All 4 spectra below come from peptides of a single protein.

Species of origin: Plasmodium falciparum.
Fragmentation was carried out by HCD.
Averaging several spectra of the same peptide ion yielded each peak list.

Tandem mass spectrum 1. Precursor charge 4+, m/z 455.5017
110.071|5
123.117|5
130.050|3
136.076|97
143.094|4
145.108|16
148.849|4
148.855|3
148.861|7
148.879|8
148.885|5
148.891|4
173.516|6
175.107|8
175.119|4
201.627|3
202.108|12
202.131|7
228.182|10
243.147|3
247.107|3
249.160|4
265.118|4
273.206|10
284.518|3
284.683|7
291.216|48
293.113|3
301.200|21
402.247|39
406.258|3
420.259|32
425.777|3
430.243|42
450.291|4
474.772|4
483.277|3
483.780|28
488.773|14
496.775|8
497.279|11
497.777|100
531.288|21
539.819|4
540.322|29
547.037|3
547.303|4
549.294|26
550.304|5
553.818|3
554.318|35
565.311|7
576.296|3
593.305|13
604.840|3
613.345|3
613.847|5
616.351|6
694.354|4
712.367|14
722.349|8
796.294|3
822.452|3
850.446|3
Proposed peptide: (itraq4)-GVEYEK(itraq4)LYEEK(itraq4) - 0.99
Peak labels: 291.216: y1, 420.259: y2, 712.367: y4, 613.847: y7^2, 202.131: b1, 301.200: b2, 430.243: b3, 593.305: b4, 722.349: b5, 497.777: b6^2, 554.318: b7^2, 201.627: y2-H2O^2, 531.288: y3-H2O, 694.354: y4-H2O, 540.322: y6-H2O^2, 604.840: y7-H2O^2, 488.773: b6-H2O^2, 273.206: a2, 402.247: a3, 565.311: a4, 265.118: int(EY-CO), 293.113: int(EY), 136.076: immonium Y, 145.108: whole tag

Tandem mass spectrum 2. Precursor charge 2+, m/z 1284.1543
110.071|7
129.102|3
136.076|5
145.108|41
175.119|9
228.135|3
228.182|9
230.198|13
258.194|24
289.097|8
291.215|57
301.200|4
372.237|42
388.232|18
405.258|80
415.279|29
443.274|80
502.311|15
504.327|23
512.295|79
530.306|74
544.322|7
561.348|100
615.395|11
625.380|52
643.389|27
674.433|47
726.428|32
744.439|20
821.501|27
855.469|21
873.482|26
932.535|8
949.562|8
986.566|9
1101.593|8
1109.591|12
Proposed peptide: (itraq4)-LNASLTELDDNQC(cam)QFLGVNK(itraq4) - 0.99
Peak labels: 291.215: y1, 405.258: y2, 504.327: y3, 561.348: y4, 674.433: y5, 821.501: y6, 949.562: y7, 1109.591: y8, 258.194: b1, 372.237: b2, 443.274: b3, 530.306: b4, 643.389: b5, 744.439: b6, 873.482: b7, 986.566: b8, 1101.593: b9, 388.232: y2-NH3, 544.322: y4-NH3, 932.535: y7-NH3, 512.295: b4-H2O, 625.380: b5-H2O, 726.428: b6-H2O, 855.469: b7-H2O, 230.198: a1, 415.279: a3, 502.311: a4, 615.395: a5, 289.097: int(QC(cam)), 145.108: whole tag

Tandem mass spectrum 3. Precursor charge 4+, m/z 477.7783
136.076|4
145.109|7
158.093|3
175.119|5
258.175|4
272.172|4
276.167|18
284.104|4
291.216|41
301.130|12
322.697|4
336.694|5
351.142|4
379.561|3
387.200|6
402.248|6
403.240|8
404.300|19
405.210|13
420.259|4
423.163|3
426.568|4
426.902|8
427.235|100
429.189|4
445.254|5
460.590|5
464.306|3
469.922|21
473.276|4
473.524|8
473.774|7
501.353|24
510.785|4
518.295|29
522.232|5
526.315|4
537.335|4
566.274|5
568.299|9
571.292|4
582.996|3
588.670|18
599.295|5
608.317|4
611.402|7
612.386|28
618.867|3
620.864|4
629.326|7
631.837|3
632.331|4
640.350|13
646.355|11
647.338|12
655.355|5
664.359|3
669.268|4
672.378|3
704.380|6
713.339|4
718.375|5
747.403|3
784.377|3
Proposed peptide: (itraq4)-IREEYGK(itraq4)DQPLK(itraq4) - 0.99
Peak labels: 291.216: y1, 404.300: y2, 501.353: y3, 537.335: y7^2, 618.867: y8^2, 272.172: b3^2, 672.378: b4, 336.694: b4^2, 640.350: b8^2, 427.235: b8^3, 704.380: b9^2, 469.922: b9^3, 611.402: y4-H2O, 612.386: y4-NH3, 526.315: b3-NH3, 655.355: b4-NH3, 631.837: b8-NH3^2, 473.276: p-H2O^4, 473.524: p-NH3^4, 445.254: int(GK(itraq4)D), 608.317: int(YGK(itraq4)D), 136.076: immonium Y, 145.109: whole tag, 473.774: p-NH3^4 13C, 632.331: b8-NH3^2 13C

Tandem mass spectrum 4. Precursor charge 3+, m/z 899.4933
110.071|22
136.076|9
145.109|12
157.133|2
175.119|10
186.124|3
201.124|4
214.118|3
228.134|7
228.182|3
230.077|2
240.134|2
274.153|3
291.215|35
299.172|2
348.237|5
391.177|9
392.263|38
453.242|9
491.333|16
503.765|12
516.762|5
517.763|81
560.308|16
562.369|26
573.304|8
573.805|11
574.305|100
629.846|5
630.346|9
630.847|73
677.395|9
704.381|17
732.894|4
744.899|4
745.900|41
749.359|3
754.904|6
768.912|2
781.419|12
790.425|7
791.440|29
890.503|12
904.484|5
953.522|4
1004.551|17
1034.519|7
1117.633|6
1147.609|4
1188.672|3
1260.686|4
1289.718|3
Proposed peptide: (itraq4)-MDK(itraq4)QNELLFTAINVNDAVTK(itraq4) - 0.99
Peak labels: 291.215: y1, 392.263: y2, 491.333: y3, 562.369: y4, 677.395: y5, 890.503: y7, 1004.551: y8, 1117.633: y9, 1188.672: y10, 1289.718: y11, 391.177: b2, 791.440: b4, 453.242: b5^2, 1034.519: b6, 517.763: b6^2, 1147.609: b7, 574.305: b7^2, 1260.686: b8, 630.847: b8^2, 704.381: b9^2, 754.904: b10^2, 790.425: b11^2, 953.522: b14^2, 745.900: b10-H2O^2, 781.419: b11-H2O^2, 186.124: int(NV-CO), 201.124: int(VT), 214.118: int(NV), 228.134: int(IN), 230.077: int(ND), 299.172: int(AIN), 145.109: whole tag

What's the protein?
Adenosylhomocysteinase (PFE1050w, P50250).

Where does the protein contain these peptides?
IREEYGKDQPLK (34-45), GVEYEKLYEEK (145-155), MDKQNELLFTAINVNDAVTK (211-230), LNASLTELDDNQCQFLGVNK (449-468).

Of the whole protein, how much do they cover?
13% of the protein: 63 of 479 residues.